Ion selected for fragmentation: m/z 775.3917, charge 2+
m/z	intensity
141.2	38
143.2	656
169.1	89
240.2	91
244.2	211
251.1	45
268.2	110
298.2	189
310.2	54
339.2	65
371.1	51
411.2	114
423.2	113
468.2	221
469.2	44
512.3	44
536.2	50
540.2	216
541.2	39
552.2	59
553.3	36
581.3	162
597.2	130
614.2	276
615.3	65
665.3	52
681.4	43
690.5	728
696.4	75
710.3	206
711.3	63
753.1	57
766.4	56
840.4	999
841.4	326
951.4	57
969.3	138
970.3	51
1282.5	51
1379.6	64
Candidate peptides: {"(+57.02)-LPAELEPEPSGEPK": "85%", "none of these": "15%"}
Mods: carbamidomethylation on the N-terminus; Monoisotopic mass: 1548.7672 Da; Precursor error: +1.1 ppm; Residues the ladder does not order: P7-E8, P9-E12, P13-K14
Labelled peaks: 143.2 a1, 240.2 a2, 244.2 y2, 251.1 b2-NH3, 268.2 b2, 339.2 b3, 468.2 b4, 469.2 b4 isotope, 581.3 b5, 597.2 y6-NH3 or y11-H2O^2+, 614.2 y6, 615.3 y6 isotope, 681.4 y13-H2O^2+, 690.5 y13^2+, 710.3 b6, 711.3 b6 isotope, 766.4 precursor-H2O^2+, 840.4 y8, 841.4 y8 isotope, 951.4 y9-H2O, 969.3 y9, 970.3 y9 isotope, 1282.5 y12, 1379.6 y13

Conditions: Proteolysis was carried out with trypsin. Fragmentation: HCD. Fragment masses are of low resolution, good to about 0.5 m/z.